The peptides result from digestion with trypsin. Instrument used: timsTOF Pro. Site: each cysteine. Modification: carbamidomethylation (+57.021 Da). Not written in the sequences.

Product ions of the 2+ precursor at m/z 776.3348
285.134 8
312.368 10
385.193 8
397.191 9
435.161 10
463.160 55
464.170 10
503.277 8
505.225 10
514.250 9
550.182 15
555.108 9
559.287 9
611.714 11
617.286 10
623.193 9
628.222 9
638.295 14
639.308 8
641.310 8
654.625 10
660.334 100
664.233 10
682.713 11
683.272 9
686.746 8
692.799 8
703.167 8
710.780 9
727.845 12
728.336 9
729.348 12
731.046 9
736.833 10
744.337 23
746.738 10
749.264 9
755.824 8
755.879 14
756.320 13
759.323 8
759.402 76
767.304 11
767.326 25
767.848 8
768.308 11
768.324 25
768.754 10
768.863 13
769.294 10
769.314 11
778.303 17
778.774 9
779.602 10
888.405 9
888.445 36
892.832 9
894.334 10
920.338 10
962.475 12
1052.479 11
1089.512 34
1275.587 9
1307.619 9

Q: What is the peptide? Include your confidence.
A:
1. M[Oxidation]EWSNEVTANAQR (near certain, 99%)

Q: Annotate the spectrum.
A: 559.287 y(5); 660.334 y(6); 759.402 y(7); 888.445 y(8); 1089.512 y(10); 1275.587 y(11); 638.295 y(11)++; 463.160 b(3); 550.182 b(4); 664.233 b(5); 435.161 a(3); 744.337 precursor-CH4SO++; 767.326 precursor-H2O++

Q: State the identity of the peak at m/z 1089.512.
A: m/z 1089.512 = y(10); the last 10 residues (SNEVTANAQR), charge 1+.

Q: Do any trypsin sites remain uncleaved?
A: Count: 0.

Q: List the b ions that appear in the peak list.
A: b3, b4 and b5.